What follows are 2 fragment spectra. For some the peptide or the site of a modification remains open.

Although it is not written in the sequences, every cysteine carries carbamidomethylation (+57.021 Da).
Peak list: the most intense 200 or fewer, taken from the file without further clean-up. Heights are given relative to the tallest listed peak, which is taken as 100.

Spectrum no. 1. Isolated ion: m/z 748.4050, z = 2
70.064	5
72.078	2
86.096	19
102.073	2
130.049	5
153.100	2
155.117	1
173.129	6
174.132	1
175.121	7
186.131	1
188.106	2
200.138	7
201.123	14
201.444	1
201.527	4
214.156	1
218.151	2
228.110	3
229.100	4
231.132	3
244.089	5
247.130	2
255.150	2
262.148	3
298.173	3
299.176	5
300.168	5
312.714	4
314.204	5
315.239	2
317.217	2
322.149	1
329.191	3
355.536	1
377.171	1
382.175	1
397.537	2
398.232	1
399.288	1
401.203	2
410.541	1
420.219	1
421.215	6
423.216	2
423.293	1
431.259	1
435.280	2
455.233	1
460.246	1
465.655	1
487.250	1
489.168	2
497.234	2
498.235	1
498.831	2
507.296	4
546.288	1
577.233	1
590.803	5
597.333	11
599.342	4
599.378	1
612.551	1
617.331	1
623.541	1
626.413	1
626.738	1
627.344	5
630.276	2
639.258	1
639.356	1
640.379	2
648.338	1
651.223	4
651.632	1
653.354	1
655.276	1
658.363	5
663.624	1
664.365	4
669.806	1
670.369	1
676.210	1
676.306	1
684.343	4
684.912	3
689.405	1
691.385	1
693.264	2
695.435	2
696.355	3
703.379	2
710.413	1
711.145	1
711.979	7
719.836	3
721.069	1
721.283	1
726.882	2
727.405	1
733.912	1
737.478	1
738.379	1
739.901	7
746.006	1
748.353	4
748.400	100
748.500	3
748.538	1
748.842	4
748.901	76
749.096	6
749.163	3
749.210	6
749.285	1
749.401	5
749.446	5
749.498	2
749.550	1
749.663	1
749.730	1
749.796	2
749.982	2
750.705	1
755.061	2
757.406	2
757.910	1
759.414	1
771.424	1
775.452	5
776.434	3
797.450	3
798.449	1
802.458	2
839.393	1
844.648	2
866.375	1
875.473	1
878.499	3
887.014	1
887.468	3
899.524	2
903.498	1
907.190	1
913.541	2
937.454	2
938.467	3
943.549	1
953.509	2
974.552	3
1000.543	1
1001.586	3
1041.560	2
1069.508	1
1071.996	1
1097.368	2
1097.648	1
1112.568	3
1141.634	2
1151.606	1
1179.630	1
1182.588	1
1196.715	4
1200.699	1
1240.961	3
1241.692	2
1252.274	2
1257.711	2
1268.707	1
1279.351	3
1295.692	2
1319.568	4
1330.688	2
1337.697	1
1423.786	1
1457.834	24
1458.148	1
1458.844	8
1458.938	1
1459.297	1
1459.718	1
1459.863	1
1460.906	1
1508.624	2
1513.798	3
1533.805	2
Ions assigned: no ion series assigned
ID: no peptide assigned

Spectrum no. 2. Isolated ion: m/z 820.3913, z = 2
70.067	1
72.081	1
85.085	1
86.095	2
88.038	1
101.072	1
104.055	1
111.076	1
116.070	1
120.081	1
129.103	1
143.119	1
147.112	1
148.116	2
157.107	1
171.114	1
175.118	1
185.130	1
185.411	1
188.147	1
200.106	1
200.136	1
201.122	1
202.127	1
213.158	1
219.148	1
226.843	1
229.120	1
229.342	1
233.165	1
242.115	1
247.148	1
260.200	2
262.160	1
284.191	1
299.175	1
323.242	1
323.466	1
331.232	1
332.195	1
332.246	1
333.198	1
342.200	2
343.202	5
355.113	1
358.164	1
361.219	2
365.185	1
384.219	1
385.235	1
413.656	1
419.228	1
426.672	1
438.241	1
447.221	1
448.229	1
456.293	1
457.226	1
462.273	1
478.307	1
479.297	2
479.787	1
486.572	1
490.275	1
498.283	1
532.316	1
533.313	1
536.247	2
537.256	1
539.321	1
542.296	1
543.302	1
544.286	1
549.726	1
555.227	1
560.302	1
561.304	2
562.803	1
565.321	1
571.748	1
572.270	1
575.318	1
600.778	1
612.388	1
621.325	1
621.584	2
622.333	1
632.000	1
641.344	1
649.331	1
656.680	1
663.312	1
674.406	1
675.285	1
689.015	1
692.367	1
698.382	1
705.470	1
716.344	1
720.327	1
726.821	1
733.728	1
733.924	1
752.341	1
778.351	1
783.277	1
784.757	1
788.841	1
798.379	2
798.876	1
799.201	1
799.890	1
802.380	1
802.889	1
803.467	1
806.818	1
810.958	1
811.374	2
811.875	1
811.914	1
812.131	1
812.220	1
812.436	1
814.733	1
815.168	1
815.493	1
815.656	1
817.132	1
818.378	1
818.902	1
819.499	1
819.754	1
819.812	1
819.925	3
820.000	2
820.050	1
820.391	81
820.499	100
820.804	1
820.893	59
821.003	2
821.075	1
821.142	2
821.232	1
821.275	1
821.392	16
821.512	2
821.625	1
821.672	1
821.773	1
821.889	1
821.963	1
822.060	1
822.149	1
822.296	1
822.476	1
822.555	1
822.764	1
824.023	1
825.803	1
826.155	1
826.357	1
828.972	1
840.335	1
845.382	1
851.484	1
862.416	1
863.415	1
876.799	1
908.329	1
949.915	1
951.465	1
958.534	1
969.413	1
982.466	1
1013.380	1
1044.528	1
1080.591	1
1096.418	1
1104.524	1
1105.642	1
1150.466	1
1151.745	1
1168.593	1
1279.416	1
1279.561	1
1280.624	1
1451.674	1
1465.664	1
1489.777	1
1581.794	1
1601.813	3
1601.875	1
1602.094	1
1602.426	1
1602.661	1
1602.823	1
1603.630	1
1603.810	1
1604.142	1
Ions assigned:
* 175.12 = y1 +R
* 361.22 = y3 +SV
* 862.42 = y8
* 1104.52 = y10 +LE
* 171.11 = b2 +AV
* 284.19 = b3 +L
* 536.25 = b5 +VD[Cation:K]
* 649.33 = b6 +L
* 1279.56 = b12
* 1465.66 = b14 +SV
* 157.11 = y1-H2O
* 343.20 = y3-H2O
* 845.38 = y8-NH3
* 1451.67 = y13-H2O
* 726.82 = y13-NH3++
* 143.12 = a2
* 811.37 = prec-H2O++
* 820.39 = prec++
* 70.07 = P immonium
* 72.08 = V immonium
* 86.10 = L/I immonium
* 104.06 = M immonium
* 811.88 = prec-H2O++ M+1
* 820.89 = prec++ M+1
* 863.42 = y8 M+1
ID: AVLVDLEPGTMDSVR with a potassium ion in place of a proton (+37.956 Da); the site is not settled - 40%

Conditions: Digestion: trypsin. Precursor fragmentation: CID.